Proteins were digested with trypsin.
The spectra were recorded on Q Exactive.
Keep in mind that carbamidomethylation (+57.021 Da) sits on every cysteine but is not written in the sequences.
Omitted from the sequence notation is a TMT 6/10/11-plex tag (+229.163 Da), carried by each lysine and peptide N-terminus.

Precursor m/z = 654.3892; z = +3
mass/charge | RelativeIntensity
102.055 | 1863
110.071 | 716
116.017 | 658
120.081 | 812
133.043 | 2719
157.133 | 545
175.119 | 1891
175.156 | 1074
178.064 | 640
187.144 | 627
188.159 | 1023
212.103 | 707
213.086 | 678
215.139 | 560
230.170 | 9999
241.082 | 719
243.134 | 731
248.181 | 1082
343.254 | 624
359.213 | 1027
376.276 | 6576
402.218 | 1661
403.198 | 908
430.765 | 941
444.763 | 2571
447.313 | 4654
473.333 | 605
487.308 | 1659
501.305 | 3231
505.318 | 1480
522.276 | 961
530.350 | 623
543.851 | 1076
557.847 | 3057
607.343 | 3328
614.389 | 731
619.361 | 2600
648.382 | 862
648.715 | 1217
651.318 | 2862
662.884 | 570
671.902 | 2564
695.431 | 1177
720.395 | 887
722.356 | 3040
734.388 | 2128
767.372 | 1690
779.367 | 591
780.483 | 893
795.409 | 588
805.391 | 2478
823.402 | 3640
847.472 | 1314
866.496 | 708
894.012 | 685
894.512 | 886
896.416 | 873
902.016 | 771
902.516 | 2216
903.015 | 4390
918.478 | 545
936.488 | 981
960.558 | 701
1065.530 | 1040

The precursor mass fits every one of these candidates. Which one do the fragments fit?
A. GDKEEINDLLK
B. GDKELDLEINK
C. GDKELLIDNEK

It's C: GDKELLIDNEK.

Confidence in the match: near certain
Peaks accounted for: 376.276 -> y1; 505.318 -> y2; 619.361 -> y3; 734.388 -> y4; 847.472 -> y5; 960.558 -> y6; 402.218 -> b2; 444.763 -> b4^2+; 501.305 -> b5^2+; 557.847 -> b6^2+; 614.389 -> b7^2+; 671.902 -> b8^2+; 487.308 -> y2-H2O; 648.382 -> parent-H2O^3+; 648.715 -> parent-NH3^3+; 102.055 -> imm E; 230.170 -> whole tag
Likely co-fragmented peptide: EYEATLEECCAK, charge 3, m/z 654.32; its peaks: 447.313 -> y2; 522.276 -> b2; 607.343 -> y3; 651.318 -> b3; 722.356 -> b4; 767.372 -> y4; 823.402 -> b5; 896.416 -> y5; 936.488 -> b6; 1065.530 -> b7